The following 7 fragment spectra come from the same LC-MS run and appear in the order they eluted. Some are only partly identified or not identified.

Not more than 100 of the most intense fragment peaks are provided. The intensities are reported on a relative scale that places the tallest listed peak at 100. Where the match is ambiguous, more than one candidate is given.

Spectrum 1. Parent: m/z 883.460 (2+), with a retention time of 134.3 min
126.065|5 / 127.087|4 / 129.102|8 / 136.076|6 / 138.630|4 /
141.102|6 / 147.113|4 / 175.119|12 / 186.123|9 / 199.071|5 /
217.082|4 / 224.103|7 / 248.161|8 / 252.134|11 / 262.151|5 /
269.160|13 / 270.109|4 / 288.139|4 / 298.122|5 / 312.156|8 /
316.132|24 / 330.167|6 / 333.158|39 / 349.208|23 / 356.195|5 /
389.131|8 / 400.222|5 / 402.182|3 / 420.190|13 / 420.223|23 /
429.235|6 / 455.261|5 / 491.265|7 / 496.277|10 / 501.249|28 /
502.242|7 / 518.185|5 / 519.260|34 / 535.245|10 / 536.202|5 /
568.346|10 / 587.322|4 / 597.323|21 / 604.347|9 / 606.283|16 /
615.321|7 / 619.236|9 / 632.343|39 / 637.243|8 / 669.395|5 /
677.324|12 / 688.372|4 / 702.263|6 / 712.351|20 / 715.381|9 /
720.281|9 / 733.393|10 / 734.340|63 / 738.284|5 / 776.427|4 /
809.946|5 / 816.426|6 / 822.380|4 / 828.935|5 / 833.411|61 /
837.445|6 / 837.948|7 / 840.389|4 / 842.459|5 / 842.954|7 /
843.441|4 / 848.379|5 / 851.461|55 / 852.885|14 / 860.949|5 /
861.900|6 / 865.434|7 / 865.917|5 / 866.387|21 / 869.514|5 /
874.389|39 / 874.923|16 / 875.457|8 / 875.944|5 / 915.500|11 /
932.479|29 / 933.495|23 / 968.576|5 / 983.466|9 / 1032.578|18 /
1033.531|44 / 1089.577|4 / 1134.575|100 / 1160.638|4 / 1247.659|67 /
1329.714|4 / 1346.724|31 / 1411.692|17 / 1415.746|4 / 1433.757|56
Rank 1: M(+15.99)K(+57.02)SVITTVVGAADSASR
Assignment confidence: 0.70
Alternative assignments: (+57.02)-M(+15.99)KSVITTVVGAADSASR, 0.05
Matched peaks (best match): 175.119 [y1], 262.151 [y2], 269.160 [b2-CH4SO], 316.132 [b2-NH3], 333.158 [b2], 356.195 [b3-CH4SO], 402.182 [b3-H2O], 420.190 [b3], 420.223 [y4], 455.261 [b4-CH4SO], 491.265 [a4], 501.249 [b4-H2O], 502.242 [b4-NH3], 519.260 [b4], 535.245 [y5], 568.346 [b5-CH4SO], 604.347 [a5], 606.283 [y6], 615.321 [b5-NH3], 632.343 [b5], 669.395 [b6-CH4SO], 677.324 [y7], 715.381 [b6-H2O], 733.393 [b6], 734.340 [y8], 809.946 [y16++], 816.426 [b7-H2O], 833.411 [y9], 851.461 [precursor-CH4SO++], 869.514 [b8-CH4SO], 915.500 [b8-H2O], 932.479 [y10], 933.495 [b8], 968.576 [b9-CH4SO], 1032.578 [b9], 1033.531 [y11], 1134.575 [y12], 1160.638 [b11], 1247.659 [y13], 1329.714 [y14-NH3]

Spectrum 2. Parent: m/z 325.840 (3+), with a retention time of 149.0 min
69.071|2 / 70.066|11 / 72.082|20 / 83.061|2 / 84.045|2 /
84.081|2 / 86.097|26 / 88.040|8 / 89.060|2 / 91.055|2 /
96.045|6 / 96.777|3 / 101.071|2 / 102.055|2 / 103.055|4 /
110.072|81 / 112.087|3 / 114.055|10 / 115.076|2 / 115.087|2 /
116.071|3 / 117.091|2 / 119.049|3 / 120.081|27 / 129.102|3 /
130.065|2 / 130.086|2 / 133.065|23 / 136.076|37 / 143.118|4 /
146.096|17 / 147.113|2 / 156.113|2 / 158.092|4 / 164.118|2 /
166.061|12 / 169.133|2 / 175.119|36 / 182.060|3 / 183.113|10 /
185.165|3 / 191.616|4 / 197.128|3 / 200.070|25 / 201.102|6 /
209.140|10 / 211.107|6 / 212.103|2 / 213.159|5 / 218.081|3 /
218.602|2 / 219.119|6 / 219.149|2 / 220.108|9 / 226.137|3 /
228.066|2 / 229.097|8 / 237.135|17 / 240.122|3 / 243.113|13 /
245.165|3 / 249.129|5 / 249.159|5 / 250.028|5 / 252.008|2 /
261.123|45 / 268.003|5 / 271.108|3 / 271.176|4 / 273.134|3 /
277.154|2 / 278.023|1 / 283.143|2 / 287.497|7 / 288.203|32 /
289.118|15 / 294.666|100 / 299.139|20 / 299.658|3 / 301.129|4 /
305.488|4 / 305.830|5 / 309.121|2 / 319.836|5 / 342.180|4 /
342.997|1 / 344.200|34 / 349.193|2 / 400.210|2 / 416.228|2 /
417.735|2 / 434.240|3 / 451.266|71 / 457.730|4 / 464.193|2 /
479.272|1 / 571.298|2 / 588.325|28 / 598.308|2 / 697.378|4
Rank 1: (+26.02)-DFVHYLR
Assignment confidence: 0.85
Backbone bonds with an ion: 6 of 6; Order not fixed by the main ion series: none
Matched peaks: 72.082 [imm(V)], 86.097 [imm(L/I)], 88.040 [imm(D)], 110.072 [imm(H)], 112.087 [imm(R-NH3)], 114.055 [a1], 120.081 [imm(F)], 136.076 [imm(Y)], 158.092 [y1-NH3], 175.119 [y1], 209.140 [internal VH-CO], 226.137 [y3++], 237.135 [internal VH], 249.159 [internal YL-CO], 261.123 [a2], 271.108 [b2-H2O], 271.176 [y2-NH3], 273.134 [internal HY-CO], 277.154 [internal YL], 288.203 [y2], 289.118 [b2], 294.666 [y4++], 301.129 [internal HY], 319.836 [precursor-H2O+++], 344.200 [y5++], 417.735 [y6++], 434.240 [y3-NH3], 451.266 [y3], 571.298 [y4-NH3], 588.325 [y4]

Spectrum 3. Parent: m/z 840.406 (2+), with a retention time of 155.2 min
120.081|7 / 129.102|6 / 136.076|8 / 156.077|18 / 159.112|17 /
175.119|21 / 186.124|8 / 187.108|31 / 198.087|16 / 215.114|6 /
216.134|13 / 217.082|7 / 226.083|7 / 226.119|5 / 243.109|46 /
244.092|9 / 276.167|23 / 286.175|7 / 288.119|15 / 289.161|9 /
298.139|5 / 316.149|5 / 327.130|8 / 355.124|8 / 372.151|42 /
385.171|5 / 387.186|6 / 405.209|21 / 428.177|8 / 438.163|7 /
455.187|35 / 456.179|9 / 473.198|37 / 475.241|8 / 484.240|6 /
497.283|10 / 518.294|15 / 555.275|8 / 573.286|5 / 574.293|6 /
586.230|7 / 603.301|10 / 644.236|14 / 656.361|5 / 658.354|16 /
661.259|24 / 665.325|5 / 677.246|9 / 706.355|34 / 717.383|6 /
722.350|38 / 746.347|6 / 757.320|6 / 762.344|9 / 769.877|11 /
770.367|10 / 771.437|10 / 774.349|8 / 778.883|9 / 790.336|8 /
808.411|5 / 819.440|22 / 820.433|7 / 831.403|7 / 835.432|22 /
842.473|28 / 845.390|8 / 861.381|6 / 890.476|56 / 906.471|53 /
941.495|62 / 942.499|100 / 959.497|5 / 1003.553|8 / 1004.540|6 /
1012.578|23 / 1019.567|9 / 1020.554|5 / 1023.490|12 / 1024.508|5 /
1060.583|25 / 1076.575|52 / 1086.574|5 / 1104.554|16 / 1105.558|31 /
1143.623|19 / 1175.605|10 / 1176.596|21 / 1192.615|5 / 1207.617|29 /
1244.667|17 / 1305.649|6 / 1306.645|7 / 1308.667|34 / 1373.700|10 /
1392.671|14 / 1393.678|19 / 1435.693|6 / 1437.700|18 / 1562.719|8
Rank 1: (+57.02)-ANETMGIALGM(+15.99)IETR
Assignment confidence: 0.65
Matched peaks: 175.119 [y1], 215.114 [a2], 226.083 [b2-NH3], 243.109 [b2], 276.167 [y2], 355.124 [b3-NH3], 372.151 [b3], 405.209 [y3], 455.187 [b4-H2O], 473.198 [b4], 518.294 [y4], 586.230 [b5-H2O], 644.236 [b6-NH3], 658.354 [y6-CH4SO], 661.259 [b6], 665.325 [y5], 722.350 [y6], 746.347 [a7], 757.320 [b7-NH3], 771.437 [y7-CH4SO], 774.349 [b7], 808.411 [precursor-CH4SO++], 831.403 [precursor-H2O++], 835.432 [y7], 842.473 [y8-CH4SO], 845.390 [b8], 906.471 [y8], 1012.578 [y10-CH4SO], 1076.575 [y10], 1143.623 [y11-CH4SO], 1207.617 [y11], 1244.667 [y12-CH4SO], 1308.667 [y12], 1437.700 [y13]

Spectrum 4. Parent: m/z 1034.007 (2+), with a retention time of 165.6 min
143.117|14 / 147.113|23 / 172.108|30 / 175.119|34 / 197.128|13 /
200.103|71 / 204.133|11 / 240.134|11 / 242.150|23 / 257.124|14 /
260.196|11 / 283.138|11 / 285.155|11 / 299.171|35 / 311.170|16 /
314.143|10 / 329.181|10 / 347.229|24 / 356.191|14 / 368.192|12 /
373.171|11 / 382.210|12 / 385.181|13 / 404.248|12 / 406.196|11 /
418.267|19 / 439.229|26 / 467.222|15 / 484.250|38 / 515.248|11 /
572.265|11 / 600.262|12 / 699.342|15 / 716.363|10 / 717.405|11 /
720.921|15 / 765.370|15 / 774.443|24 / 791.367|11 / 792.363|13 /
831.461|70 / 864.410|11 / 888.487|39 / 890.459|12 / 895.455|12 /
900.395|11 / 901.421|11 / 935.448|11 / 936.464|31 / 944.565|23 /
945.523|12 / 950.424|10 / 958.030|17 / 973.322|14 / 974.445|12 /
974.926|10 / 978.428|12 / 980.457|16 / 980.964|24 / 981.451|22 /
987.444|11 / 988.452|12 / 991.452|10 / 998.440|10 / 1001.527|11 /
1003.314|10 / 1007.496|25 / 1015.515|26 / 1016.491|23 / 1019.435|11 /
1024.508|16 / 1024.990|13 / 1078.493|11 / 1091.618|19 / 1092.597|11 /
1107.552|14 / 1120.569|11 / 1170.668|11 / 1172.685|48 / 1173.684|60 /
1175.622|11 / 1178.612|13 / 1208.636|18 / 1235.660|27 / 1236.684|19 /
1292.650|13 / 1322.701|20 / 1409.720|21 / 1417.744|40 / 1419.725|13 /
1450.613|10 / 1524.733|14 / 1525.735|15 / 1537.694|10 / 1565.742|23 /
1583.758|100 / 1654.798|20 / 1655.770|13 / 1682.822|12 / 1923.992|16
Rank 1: VGQQAP(+15.99)DFTATAVVDQEFK
Assignment confidence: 0.35
Matched peaks: 147.113 [y1], 285.155 [b3], 406.196 [y3-NH3], 467.222 [b5-NH3], 484.250 [b5], 765.370 [y6], 1024.990 [precursor-H2O++], 1107.552 [y10], 1565.742 [y14-H2O], 1583.758 [y14], 1654.798 [y15]

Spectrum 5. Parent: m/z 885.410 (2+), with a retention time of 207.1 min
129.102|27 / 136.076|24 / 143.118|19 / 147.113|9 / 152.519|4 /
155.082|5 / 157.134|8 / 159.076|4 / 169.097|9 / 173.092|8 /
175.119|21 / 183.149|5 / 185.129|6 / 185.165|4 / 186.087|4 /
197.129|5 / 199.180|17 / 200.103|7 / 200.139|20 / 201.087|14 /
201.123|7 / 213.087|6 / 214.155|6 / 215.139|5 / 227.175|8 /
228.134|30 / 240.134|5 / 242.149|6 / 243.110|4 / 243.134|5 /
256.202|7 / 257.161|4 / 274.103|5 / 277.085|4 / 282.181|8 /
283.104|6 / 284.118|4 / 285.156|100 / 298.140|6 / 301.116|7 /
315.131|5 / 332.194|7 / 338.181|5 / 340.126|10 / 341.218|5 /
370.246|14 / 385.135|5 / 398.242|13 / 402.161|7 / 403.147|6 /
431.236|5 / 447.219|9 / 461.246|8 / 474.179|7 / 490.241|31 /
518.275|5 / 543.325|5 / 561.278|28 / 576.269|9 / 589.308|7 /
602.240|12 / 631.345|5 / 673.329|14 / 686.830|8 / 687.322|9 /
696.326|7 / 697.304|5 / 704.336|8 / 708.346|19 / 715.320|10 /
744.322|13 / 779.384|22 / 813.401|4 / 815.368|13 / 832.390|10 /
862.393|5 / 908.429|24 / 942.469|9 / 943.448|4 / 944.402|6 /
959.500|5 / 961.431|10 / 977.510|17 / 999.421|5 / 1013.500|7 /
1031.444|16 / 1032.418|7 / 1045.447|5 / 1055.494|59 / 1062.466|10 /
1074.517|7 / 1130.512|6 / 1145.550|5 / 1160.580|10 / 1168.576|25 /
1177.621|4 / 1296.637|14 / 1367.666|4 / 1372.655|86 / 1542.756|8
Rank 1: AESDAQIFEAFAPW(+31.99)R
Assignment confidence: 0.90
Backbone bonds with an ion: 11 of 14; Order not fixed by the main ion series: A1-E2, S3-D4, P13-W14
Matched peaks: 173.092 [a2], 175.119 [y1], 201.087 [b2], 274.103 [internal SDA], 315.131 [internal DAQ], 385.135 [b4-H2O], 402.161 [internal SDAQ], 403.147 [b4], 474.179 [b5], 490.241 [y3], 561.278 [y4], 602.240 [b6], 708.346 [y5], 715.320 [b7], 779.384 [y6], 862.393 [b8], 908.429 [y7], 1045.447 [b10-NH3], 1055.494 [y8], 1062.466 [b10], 1168.576 [y9], 1296.637 [y10], 1367.666 [y11]

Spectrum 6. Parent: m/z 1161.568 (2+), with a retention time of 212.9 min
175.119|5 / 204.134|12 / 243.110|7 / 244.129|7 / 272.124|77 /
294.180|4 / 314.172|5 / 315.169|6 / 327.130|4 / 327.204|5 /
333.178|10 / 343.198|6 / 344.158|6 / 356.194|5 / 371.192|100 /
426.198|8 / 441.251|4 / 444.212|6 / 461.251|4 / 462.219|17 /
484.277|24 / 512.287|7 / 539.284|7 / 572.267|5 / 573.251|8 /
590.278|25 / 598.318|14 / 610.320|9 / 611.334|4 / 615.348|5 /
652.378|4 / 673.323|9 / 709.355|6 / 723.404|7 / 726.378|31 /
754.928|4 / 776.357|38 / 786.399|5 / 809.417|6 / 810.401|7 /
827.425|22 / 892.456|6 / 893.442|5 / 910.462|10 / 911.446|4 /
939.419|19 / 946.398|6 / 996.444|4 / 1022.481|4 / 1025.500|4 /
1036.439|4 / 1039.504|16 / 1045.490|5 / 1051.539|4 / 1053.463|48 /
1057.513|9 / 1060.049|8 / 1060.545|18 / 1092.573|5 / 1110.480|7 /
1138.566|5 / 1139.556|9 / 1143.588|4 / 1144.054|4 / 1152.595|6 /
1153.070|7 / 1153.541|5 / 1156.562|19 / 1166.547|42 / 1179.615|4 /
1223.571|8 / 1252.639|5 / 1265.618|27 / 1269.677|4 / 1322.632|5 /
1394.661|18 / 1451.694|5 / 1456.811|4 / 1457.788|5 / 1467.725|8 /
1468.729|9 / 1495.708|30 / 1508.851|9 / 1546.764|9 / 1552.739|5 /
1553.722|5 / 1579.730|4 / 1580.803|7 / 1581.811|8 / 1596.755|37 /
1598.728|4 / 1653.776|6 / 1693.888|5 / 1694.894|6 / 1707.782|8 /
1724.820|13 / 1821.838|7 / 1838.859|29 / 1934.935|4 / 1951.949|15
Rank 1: (+57.02)-VDVLNQTTEVINYWQEEGK
Assignment confidence: 0.40
Alternative assignments: VD(+57.02)VLNQTTEVINYWQEEGK, 0.30
Matched peaks (best match): 204.134 [y2], 243.110 [internal NQ], 244.129 [a2], 272.124 [b2], 315.169 [y3-H2O], 327.204 [internal VLN], 333.178 [y3], 343.198 [a3], 344.158 [internal NQT], 356.194 [internal LNQ], 371.192 [b3], 444.212 [y4-H2O], 462.219 [y4], 484.277 [b4], 572.267 [y5-H2O], 573.251 [y5-NH3], 590.278 [y5], 598.318 [b5], 709.355 [b6-NH3], 726.378 [b6], 776.357 [y6], 809.417 [b7-H2O], 810.401 [b7-NH3], 827.425 [b7], 910.462 [b8-H2O], 911.446 [b8-NH3], 939.419 [y7], 1036.439 [y8-NH3], 1039.504 [b9-H2O], 1053.463 [y8], 1057.513 [b9], 1138.566 [b10-H2O], 1139.556 [b10-NH3], 1166.547 [y9], 1252.639 [b11-NH3], 1265.618 [y10], 1269.677 [b11], 1394.661 [y11], 1495.708 [y12], 1546.764 [b13], 1579.730 [y13-NH3], 1596.755 [y13], 1707.782 [y14-NH3], 1724.820 [y14], 1821.838 [y15-NH3], 1838.859 [y15], 1951.949 [y16]

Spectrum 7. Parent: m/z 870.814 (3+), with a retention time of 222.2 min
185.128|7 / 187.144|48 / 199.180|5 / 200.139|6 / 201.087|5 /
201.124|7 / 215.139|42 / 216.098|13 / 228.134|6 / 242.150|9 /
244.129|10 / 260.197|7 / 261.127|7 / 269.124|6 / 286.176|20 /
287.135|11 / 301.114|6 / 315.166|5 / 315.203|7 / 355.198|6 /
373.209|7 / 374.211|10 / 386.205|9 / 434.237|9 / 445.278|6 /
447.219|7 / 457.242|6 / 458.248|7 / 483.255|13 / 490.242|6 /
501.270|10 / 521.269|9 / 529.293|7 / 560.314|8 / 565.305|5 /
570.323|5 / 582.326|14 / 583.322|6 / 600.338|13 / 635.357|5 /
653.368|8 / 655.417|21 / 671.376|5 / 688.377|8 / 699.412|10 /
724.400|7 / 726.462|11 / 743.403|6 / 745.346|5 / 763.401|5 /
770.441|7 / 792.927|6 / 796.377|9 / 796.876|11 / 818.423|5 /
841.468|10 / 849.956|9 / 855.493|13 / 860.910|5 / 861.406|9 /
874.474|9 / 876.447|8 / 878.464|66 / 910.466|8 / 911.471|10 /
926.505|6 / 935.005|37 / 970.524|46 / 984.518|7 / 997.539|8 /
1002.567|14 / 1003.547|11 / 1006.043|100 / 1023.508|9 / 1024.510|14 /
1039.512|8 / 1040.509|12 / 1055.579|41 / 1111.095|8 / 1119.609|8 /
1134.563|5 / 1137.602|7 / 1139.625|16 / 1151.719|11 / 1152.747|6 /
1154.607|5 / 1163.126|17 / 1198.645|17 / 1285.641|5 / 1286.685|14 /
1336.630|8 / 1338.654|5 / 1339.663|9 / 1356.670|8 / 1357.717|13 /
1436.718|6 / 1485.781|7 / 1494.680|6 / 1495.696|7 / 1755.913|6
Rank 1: TLASQVAALGNVQAFHFEAPLNALK
Assignment confidence: 0.90
Backbone bonds with an ion: 20 of 24; Order not fixed by the main ion series: T1-L2, P20-L21, N22-A23, L24-K25
Matched peaks: 185.128 [internal LA], 187.144 [a2], 200.139 [internal QV-CO], 201.087 [internal EA], 215.139 [b2], 216.098 [internal SQ], 228.134 [internal QV], 242.150 [internal VAA], 260.197 [y2], 269.124 [internal ASQ-H2O], 286.176 [b3], 287.135 [internal ASQ], 315.166 [internal SQV], 355.198 [b4-H2O], 373.209 [b4], 386.205 [internal ASQV], 445.278 [y4], 483.255 [b5-H2O], 501.270 [b5], 570.323 [y10++], 582.326 [b6-H2O], 600.338 [b6], 653.368 [b7-H2O], 655.417 [y6], 671.376 [b7], 724.400 [b8-H2O], 726.462 [y7], 743.403 [y13++], 792.927 [y14++], 849.956 [y15++], 855.493 [b9], 878.464 [b17++], 926.505 [y17-NH3++], 935.005 [y17++], 970.524 [y18++], 997.539 [y19-NH3++], 1002.567 [y9], 1006.043 [y19++], 1055.579 [y20++], 1111.095 [y21-NH3++], 1119.609 [y21++], 1139.625 [y10], 1154.607 [y22-NH3++], 1163.126 [y22++], 1198.645 [y23++], 1286.685 [y11], 1357.717 [y12], 1485.781 [y13], 1755.913 [b17]

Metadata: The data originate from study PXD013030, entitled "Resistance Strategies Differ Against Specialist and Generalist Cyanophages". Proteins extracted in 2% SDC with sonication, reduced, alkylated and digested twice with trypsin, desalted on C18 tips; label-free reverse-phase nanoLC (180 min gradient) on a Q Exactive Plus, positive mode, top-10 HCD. Recorded for this sample: organism: Synechococcus; treatment: cyanophage infection. Protein digestion was performed with trypsin. Peptides were fragmented with HCD.